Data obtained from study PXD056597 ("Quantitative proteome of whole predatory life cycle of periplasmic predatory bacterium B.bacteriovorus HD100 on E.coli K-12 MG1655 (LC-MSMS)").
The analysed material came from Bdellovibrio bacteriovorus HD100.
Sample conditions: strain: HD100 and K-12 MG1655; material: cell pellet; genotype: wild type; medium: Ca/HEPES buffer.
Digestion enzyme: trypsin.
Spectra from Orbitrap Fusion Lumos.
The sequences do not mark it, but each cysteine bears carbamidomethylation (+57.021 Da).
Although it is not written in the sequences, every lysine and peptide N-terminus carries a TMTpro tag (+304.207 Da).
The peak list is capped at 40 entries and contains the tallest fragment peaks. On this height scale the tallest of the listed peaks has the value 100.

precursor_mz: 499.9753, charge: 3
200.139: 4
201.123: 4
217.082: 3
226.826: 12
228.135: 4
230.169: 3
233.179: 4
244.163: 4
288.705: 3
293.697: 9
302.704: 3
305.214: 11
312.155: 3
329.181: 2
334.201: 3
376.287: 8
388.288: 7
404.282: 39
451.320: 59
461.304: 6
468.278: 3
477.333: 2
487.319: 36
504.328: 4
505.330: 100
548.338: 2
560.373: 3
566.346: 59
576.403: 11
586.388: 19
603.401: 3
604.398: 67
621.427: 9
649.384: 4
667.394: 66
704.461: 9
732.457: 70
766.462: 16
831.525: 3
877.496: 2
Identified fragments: 200.139: VQ-CO internal, 201.123: TV internal, 217.082: TD internal, 228.135: VQ internal, 305.214: cleaved tag, 329.181: TVQ internal, 334.201: y3²⁺, 376.287: a1, 404.282: b1, 451.320: y1, 477.333: a2, 487.319: b2-H2O, 505.330: b2, 548.338: y2-H2O, 566.346: y2, 576.403: a3, 586.388: b3-H2O, 604.398: b3, 649.384: y3-H2O, 667.394: y3, 704.461: a4, 732.457: b4, 766.462: y4, 831.525: b5, 877.496: y5-NH3
ID: VTVQVTDK - secure, 99%
PTMs: only the fixed ones
Molecular formula: C54[13C]14H118N12[15N]4O20
Error: -1.2 ppm
Explained intensity: 89%
Source protein: MaoC family protein (maoC, Q6MPS9)
Protein positions: 13-20
Taxon: Bdellovibrio bacteriovorus
Residues whose order the peaks leave open: none